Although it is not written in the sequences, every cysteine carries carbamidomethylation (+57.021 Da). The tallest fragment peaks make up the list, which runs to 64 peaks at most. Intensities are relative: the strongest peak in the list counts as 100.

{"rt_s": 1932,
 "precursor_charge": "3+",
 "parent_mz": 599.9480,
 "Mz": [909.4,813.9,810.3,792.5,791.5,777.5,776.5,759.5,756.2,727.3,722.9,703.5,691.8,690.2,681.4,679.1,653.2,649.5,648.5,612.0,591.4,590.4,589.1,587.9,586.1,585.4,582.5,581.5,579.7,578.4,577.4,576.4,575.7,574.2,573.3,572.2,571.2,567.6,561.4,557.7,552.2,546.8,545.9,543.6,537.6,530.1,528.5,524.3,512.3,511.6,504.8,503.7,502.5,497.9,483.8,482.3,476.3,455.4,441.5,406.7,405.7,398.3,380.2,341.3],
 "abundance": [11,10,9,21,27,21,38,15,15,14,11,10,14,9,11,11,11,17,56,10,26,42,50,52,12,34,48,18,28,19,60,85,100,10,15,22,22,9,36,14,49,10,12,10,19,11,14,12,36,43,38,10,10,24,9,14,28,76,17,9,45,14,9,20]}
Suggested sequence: SGPQGTDEVLQATTISR + a calcium ion in place of two protons (+37.947 Da) (site open)
Chance of being right: 0.90
Other contenders: -
Taxon: Trypanosoma brucei
Precursor neutral mass: 1796.822 Da
Ion assignments:
y4: 476.3
y6: 648.5
y7: 776.5
b7: 681.4
b8: 810.3
b8(2+): 405.7
b9: 909.4
b9(2+): 455.4
b10(2+): 511.6
b11(2+): 575.7
y6 isotope: 649.5
y7 isotope: 777.5

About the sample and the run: The sample was obtained from Trypanosoma brucei brucei TREU927. Conditions of this sample: strain: TREU927; material: affinity-purified mitoribosomal small subunit assembly intermediate. The sample was digested using trypsin. Analysis was carried out on LTQ Orbitrap Elite. Fragment m/z values are accurate only to about 0.5.